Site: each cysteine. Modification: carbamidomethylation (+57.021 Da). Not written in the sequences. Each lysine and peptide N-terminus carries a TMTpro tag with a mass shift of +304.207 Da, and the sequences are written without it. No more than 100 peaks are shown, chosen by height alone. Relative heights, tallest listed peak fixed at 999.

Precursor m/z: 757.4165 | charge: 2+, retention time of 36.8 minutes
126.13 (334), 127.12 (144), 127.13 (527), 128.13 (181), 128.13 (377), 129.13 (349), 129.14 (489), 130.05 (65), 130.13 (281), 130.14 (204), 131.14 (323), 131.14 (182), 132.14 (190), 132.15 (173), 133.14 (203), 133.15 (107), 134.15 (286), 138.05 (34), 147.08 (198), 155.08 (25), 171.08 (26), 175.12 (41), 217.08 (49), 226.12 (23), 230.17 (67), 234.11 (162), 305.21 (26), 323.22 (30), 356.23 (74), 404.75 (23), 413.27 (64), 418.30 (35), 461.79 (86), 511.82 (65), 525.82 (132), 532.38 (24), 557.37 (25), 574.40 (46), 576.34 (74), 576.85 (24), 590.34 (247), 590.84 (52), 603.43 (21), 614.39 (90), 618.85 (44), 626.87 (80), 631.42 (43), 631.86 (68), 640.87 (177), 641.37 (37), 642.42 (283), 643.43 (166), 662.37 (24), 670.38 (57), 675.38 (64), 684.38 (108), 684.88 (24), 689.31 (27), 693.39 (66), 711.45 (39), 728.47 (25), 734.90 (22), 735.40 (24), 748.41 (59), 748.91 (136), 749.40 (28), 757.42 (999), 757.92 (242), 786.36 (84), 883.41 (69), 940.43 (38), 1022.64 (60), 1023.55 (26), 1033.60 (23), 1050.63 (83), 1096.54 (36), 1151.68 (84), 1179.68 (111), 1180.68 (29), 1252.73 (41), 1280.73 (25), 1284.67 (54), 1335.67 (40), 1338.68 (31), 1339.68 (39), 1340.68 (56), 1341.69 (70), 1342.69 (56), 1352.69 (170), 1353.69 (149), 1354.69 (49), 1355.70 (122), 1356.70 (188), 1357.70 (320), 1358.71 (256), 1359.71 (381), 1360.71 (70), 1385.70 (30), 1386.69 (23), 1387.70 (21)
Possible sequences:
  LRGPPPQETSQ, near certain
Error: -2.4 ppm
Share of listed intensity explained: 71%
Bond coverage: 10 of 10
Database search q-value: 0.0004
Stretches of unproven order: none
Identified fragments:
reporter ion	126.13
reporter ion	127.12
reporter ion	127.13
reporter ion	128.13
reporter ion	128.13
reporter ion	129.13
reporter ion	129.14
reporter ion	130.13
reporter ion	130.14
reporter ion	131.14
reporter ion	131.14
reporter ion	132.14
reporter ion	132.15
reporter ion	133.14
reporter ion	133.15
reporter ion	134.15
y1	147.08
internal GP	155.08
y2-NH3	217.08
internal PQ	226.12
y2	234.11
tag ion	305.21
b5-NH3++	404.75
b5++	413.27
b1	418.30
b6++	461.79
b7++	525.82
b2-NH3	557.37
b2	574.40
b8++	590.34
b8++ isotope	590.84
a3	603.43
b3-NH3	614.39
b3	631.42
b9-H2O++	631.86
b9++	640.87
b9++ isotope	641.37
b10-H2O++	675.38
b10++	684.38
b10++ isotope	684.88
y6	689.31
b4-NH3	711.45
b4	728.47
parent-H2O++	748.41
parent-NH3++	748.91
parent-NH3++ isotope	749.40
parent++	757.42
parent++ isotope	757.92
y7	786.36
y8	883.41
y9	940.43
a7	1022.64
b7-NH3	1033.60
b7	1050.63
y10	1096.54
a8	1151.68
b8	1179.68
b8 isotope	1180.68
a9	1252.73
b9	1280.73

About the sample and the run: Taxon: Homo sapiens. Digestion: trypsin. Instrument: Orbitrap Exploris 480; fragmentation: HCD.